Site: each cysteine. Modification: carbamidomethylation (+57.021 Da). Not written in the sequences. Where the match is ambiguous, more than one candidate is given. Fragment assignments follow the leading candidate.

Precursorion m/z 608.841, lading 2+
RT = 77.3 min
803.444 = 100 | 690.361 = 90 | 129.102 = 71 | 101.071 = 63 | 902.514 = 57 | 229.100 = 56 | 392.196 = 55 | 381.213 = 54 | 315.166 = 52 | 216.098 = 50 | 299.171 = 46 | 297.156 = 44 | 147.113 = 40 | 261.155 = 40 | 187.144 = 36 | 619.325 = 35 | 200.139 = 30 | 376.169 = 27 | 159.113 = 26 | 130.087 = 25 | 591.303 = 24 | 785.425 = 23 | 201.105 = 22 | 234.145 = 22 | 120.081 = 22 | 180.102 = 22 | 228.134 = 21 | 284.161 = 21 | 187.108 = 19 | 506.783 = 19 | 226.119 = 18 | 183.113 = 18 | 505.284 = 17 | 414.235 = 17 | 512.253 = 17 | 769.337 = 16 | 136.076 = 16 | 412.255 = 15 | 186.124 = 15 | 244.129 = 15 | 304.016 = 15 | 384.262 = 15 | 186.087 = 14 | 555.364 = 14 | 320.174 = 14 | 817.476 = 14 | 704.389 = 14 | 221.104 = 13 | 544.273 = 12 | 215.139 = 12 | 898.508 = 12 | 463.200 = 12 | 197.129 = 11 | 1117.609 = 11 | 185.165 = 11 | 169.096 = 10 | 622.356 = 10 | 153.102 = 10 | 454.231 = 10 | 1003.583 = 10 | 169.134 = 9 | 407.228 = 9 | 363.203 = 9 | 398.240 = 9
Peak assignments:
- 803.444: y7
- 690.361: y6
- 129.102: y1-H2O
- 101.071: immonium Q
- 902.514: y8
- 392.196: y3
- 315.166: b3
- 299.171: internal IAN
- 297.156: b3-H2O
- 147.113: y1
- 261.155: y2
- 619.325: y5
- 159.113: a2
- 130.087: y1-NH3
- 187.108: b2
- 505.284: y4
- 414.235: b4
- 412.255: internal QVIA
- 244.129: y2-NH3
- 1117.609: y10
- 169.096: b2-H2O
- 398.240: internal VIAN
Potential peptides: {"VSQVIANIMNK": "99%"}
Mods: none
Calculated mass: 1215.6645 Da
Matched intensity: 52%
Observed mass: 1215.667 Da
Order not shown by the fragments: none

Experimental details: Sample species: Helicobacter cinaedi CCUG 18818 = ATCC BAA-847. Experimental condition: strain: ATCC BAA-847. Protease for the digest: trypsin. The mass spectrometer used for acquisition was Q Exactive HF.